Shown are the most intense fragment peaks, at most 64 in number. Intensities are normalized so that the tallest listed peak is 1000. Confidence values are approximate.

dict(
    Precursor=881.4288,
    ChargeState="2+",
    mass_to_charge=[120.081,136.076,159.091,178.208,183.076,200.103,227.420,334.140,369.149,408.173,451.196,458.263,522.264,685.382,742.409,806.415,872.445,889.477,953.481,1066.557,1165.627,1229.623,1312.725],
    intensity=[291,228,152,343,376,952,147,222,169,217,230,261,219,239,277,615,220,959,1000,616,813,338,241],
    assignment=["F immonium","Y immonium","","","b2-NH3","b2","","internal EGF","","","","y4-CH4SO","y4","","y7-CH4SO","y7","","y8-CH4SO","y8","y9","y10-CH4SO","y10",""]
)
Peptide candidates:
- AQEGFYIFGNIDM[Oxidation]LK | 0.90
Modified residues: oxidation on M13; Elemental formula: C81H120N18O24S; Calculated mass: 1760.8444 Da; Intensity explained: 79%; Bonds covered: 6 of 14; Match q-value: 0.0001; Taxon: Trichoplusia ni; Precursor neutral mass: 1760.843 Da; Order not fixed by the main ion series: A1-Q2, E3-F5, G9-I11, D12-K15

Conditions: Organisms in this study: Spodoptera frugiperda and Trichoplusia ni. Recorded for this sample: strain: High Five; material: cells; extract: tryptic peptides, high pH reversed-phase prefractionated; method: MaxQuant Andromeda peak list, HCD FTMS. Cleavage enzyme: trypsin. These are deconvoluted peaks, so an ion of higher charge, the precursor included, can appear at its 1+ m/z.